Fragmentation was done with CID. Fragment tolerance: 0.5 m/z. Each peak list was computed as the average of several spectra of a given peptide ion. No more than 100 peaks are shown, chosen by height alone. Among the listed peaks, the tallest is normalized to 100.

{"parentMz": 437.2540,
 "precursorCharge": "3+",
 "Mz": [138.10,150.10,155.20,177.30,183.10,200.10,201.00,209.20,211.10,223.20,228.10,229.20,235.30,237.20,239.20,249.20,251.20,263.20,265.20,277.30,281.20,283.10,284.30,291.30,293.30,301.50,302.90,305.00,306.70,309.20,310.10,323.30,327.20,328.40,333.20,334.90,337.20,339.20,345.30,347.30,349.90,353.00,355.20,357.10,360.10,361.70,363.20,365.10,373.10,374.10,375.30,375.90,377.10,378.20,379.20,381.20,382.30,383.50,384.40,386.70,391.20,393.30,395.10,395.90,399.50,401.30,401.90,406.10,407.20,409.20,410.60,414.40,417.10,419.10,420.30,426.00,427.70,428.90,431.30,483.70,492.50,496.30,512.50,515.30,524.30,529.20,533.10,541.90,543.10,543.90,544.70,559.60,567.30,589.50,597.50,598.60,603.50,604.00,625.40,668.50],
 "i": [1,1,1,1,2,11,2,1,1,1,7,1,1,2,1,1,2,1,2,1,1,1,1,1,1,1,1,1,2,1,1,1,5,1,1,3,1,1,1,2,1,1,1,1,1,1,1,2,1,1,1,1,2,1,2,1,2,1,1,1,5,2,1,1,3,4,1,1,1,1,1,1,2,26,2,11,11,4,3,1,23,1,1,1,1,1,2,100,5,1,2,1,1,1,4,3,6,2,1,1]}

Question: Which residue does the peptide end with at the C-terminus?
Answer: K (lysine).

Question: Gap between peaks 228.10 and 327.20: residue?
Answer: Gap 99.10: valine (V), residue mass 99.07.

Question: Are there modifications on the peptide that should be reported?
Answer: None.

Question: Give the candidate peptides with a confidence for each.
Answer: NLVSDLTAHLVK
Match confidence: firm, 99%
Other contenders: -

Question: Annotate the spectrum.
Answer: 334.90 = y6^2+, 391.20 = y7^2+ +L, 492.50 = y9^2+ +SD, 541.90 = y10^2+ +V, 228.10 = b2 +NL, 327.20 = b3 +V, 200.10 = a2

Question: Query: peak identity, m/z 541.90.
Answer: m/z 541.90, ion y10^2+, the last 10 residues (VSDLTAHLVK), charge 2+.

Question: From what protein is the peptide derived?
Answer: NuA4 acetyltransferase complex subunit Tra2 (tra2, Q10064), residues 1665 to 1676.

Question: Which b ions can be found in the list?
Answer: b2 and b3.

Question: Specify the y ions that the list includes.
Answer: y6, y7, y9 and y10.